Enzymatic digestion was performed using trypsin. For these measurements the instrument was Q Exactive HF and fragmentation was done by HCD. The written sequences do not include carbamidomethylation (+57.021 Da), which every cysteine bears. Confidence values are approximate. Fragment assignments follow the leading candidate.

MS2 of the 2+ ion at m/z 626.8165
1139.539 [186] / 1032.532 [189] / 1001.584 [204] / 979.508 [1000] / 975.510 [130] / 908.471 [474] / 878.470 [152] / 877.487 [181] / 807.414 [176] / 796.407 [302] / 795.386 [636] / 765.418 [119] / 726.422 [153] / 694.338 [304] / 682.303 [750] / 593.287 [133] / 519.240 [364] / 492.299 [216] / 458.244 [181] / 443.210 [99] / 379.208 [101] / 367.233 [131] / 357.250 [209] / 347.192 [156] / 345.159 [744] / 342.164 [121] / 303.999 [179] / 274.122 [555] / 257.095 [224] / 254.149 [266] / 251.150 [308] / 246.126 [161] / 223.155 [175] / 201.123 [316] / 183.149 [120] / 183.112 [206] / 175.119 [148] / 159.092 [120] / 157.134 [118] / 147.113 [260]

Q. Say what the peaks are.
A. y1 +K (147.113) | y3 +AE (347.192) | y5 +GD (519.240) | y6 +Y (682.303) | y7 +L (795.386) | y8 +L (908.471) | y9 +A (979.508) | y10 +C (1139.539) | b2 +LC (274.122) | b3 +A (345.159) | b4 +L (458.244) | a2 (246.126)

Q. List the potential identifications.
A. LCALLYGDAEK [99%]

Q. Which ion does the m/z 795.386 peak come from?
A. What appears at m/z 795.386 is y7, namely the last 7 residues (LYGDAEK), charge 1+.

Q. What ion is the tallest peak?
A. The ion observed at m/z 979.508 is y9. It represents the last 9 residues (ALLYGDAEK), charge 1+.